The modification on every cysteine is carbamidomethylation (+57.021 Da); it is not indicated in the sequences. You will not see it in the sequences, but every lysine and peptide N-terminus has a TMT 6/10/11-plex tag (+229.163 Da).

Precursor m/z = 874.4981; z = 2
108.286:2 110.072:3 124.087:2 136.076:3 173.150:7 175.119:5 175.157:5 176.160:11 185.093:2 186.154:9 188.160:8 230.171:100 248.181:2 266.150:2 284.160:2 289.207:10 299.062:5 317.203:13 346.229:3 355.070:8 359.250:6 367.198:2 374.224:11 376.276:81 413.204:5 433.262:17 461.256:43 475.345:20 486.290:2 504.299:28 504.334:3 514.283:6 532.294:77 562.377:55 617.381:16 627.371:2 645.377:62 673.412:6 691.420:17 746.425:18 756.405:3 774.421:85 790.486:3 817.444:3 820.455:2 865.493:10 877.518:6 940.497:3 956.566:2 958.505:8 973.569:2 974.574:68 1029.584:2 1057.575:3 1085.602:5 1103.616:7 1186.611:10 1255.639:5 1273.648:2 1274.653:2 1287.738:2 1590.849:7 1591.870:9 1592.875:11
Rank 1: SGSALEPSVESVK (confidence 99%)
Chemical formula: C70[13C]8H132N16[15N]2O26
Precursor error: +2.7 ppm
Explained intensity: 88%
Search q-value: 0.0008
Protein match: Protein phosphatase 1B (Ppm1b, P36993)
Location: 91-103
Protein's organism: Mus musculus
Residues the ladder does not order: none
Identified fragments: int PS (185.093), intact tag (230.171), int PSV-H2O (266.150), int PSV (284.160), a1 (289.207), b1 (317.203), a2 (346.229), y1-NH3 (359.250), b2 (374.224), y1 (376.276), int EPSV (413.204), a3 (433.262), b3 (461.256), y2 (475.345), a4 (504.299), b4-H2O (514.283), b4 (532.294), y3 (562.377), a5 (617.381), b5-H2O (627.371), b5 (645.377), y4-H2O (673.412), y4 (691.420), a6 (746.425), b6-H2O (756.405), b6 (774.421), y5 (790.486), precursor-H2O(2+) (865.493), y6 (877.518), b8-H2O (940.497), y7-H2O (956.566), b8 (958.505), y7 (974.574), a9 (1029.584), b9 (1057.575), y8-H2O (1085.602), y8 (1103.616), b10 (1186.611), b11-H2O (1255.639), b11 (1273.648), b11 iso1 (1274.653), y10 (1287.738)

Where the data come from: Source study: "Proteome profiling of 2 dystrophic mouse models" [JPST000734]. The analysed material came from Mus musculus. Conditions of this sample: strain: C57BL/6 background; material: tibialis anterior muscle; health: mixed: healthy and Duchenne muscular dystrophy models; time: 80 weeks of age; multiplexed genotypes: wild type, mdx, mdx52 (3 mice each); fraction: IEF fraction 54. Digest: trypsin. Instrument = Q Exactive; fragmentation = HCD.